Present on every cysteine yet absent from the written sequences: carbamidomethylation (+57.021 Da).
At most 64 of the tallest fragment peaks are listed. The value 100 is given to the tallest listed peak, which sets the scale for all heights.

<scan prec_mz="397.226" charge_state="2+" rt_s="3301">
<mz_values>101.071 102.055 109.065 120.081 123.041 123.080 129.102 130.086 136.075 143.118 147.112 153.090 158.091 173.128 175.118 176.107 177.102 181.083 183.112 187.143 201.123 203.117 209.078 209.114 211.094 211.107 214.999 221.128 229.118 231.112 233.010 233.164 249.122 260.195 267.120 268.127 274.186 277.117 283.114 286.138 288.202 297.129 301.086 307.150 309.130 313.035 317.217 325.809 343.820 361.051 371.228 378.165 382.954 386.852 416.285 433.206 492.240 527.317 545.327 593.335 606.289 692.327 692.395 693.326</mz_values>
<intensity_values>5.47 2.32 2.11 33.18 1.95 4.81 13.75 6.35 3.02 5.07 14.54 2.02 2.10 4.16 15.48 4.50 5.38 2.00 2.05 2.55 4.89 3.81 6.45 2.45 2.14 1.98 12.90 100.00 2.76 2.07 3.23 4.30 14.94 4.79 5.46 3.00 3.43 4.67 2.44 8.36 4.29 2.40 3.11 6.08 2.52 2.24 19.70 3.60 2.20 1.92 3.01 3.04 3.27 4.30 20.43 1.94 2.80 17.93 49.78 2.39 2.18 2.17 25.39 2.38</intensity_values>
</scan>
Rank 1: TFEVGLK
Confidence in the match: 0.99
Not ruled out: n/a
Modified residues: none
Calculated monoisotopic mass: 792.4382 Da
Explained intensity: 69%
Backbone bonds with an ion: 6 of 6
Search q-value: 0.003
Protein match: Hemicentin-1 (HMCN1, A0A2B4S520)
Residues: 1513-1519
Organism: Stylophora pistillata
Observed mass: 792.437 Da
Fragment ions: 102.055 (immonium E); 120.081 (immonium F); 129.102 (y1-H2O); 130.086 (y1-NH3); 147.112 (y1); 201.123 (internal EV-CO); 211.107 (internal EV-H2O); 221.128 (a2); 229.118 (internal EV); 231.112 (b2-H2O); 249.122 (b2); 260.195 (y2); 268.127 (internal EVG-H2O); 277.117 (internal FE); 286.138 (internal EVG); 317.217 (y3); 378.165 (b3); 416.285 (y4); 433.206 (internal FEVG); 527.317 (y5-H2O); 545.327 (y5); 692.395 (y6)

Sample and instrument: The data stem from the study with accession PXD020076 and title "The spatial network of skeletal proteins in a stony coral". This sample is of Stylophora pistillata origin. Bleached skeletal powder cross-linked with BS3 (5 or 10 mM), decalcified in 0.5 M EDTA into soluble and insoluble fractions, SDS-PAGE stacked, in-gel trypsin digestion; C18 reversed-phase LC-MS/MS on Q Exactive HF, cross-link search. Sample conditions: material: skeleton (cleaned skeletal powder); treatment: BS3 cross-linking; extract: EDTA-insoluble skeletal organic matrix. Digestion: trypsin. Instrument: Q Exactive HF.